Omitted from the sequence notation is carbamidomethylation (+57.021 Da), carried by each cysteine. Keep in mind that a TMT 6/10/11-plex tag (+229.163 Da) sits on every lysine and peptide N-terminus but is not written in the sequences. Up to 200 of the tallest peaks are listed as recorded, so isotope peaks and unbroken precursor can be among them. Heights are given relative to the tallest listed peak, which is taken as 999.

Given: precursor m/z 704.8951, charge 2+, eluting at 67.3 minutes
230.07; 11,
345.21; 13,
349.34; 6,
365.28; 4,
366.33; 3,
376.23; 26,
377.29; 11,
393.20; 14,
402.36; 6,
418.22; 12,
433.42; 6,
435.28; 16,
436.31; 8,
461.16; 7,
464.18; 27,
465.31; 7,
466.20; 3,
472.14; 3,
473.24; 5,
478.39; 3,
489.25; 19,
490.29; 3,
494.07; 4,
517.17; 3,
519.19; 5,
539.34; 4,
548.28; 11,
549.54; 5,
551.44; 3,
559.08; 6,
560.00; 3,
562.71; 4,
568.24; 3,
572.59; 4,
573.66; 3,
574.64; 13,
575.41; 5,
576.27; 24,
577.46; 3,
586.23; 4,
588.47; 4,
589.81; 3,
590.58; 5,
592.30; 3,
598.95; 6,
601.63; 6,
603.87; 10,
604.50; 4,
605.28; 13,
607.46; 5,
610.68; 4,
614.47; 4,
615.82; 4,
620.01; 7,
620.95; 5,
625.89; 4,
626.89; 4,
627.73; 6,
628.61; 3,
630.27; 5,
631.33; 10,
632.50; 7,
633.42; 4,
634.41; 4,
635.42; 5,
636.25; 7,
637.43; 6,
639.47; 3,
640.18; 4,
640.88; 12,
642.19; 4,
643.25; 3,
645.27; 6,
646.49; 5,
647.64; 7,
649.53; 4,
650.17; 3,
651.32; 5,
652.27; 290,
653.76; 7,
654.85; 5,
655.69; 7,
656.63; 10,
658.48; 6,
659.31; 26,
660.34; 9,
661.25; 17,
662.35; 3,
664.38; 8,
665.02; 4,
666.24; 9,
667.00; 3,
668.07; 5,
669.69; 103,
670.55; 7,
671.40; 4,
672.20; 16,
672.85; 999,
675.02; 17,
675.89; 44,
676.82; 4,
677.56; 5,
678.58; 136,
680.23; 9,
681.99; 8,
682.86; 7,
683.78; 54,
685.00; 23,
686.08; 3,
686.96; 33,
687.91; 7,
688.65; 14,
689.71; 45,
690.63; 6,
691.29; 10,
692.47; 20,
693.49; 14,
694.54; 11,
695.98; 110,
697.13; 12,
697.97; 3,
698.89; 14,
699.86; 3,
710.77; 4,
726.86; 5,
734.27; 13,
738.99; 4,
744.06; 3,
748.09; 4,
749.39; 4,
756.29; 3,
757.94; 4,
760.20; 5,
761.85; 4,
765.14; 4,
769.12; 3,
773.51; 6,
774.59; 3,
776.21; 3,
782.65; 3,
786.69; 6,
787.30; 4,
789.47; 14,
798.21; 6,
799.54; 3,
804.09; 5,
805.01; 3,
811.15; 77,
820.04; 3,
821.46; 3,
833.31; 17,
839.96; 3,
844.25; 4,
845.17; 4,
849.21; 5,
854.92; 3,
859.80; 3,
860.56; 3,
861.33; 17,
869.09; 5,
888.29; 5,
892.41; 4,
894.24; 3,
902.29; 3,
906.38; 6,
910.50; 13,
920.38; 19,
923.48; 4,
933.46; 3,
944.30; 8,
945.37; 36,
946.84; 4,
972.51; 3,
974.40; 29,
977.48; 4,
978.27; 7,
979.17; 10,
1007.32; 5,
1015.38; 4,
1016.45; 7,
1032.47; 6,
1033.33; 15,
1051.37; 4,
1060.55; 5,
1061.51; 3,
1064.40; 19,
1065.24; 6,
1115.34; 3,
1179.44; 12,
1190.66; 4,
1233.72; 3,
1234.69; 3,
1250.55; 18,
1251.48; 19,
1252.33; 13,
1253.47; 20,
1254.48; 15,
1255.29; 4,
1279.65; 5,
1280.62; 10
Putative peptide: DGSMNVSLK
Match probability: 0.90
Alternative assignments: -
Precursor mass error: -2.9 ppm
Bond coverage: 2 of 8
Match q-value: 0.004
From protein: Intermembrane lipid transfer protein VPS13C (Vps13c, Q8BX70)
Protein positions: 1981-1989
Taxon: Mus musculus
Identified fragments: 376.23 (y1), 576.27 (y3), 577.46 (y3 13C), 695.98 (p-H2O++)

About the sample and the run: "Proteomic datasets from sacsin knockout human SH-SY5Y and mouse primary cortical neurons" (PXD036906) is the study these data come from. This one is from Mus musculus. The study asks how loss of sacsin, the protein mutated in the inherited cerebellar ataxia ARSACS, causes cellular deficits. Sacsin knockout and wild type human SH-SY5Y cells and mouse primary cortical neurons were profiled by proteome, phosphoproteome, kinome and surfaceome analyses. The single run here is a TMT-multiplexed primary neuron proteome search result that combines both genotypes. Proteolysis: trypsin. The fragments were produced by CID. Fragment m/z values are accurate only to about 0.5.